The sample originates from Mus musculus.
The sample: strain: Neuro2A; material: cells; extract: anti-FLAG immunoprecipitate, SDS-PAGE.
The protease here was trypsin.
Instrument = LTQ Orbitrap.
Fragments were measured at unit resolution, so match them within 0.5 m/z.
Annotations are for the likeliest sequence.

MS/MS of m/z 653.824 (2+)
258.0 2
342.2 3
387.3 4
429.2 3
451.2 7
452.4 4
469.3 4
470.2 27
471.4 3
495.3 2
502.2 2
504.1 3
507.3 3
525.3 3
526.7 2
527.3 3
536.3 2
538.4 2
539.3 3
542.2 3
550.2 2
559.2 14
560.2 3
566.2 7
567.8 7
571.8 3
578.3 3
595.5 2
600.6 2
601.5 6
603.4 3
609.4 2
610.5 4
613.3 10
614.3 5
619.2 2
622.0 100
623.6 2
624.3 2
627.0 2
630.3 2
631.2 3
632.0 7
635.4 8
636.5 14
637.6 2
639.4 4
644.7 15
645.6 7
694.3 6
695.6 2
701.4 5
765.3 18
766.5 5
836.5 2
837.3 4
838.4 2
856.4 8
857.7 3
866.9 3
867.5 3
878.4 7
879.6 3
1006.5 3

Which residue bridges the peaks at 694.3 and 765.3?
Observed 71.0, residue mass 71.0, matched to alanine (A).

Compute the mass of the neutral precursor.
From (m/z − 1.00728) × 2 we get 1305.633 Da.

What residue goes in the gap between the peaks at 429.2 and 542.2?
The match is leucine or isoleucine (L/I): gap 113.0, residue mass 113.1.

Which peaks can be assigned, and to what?
451.2 y3+; 566.2 y4+; 694.3 y5+; 765.3 y6+; 878.4 y7+; 1006.5 y8+; 429.2 b4+; 542.2 b5+; 613.3 b6+; 856.4 b8+; 525.3 b5-NH3+; 644.7 prec-H2O++; 614.3 b6+ isotope; 766.5 y6+ isotope; 879.6 y7+ isotope

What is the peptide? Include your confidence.
TAQQIAKDM[+15.9949]ER (very strong)

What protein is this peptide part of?
RNA-binding protein 5 (Rbm5, Q91YE7), residues 536 to 546 (other genes whose proteins hold it: 1).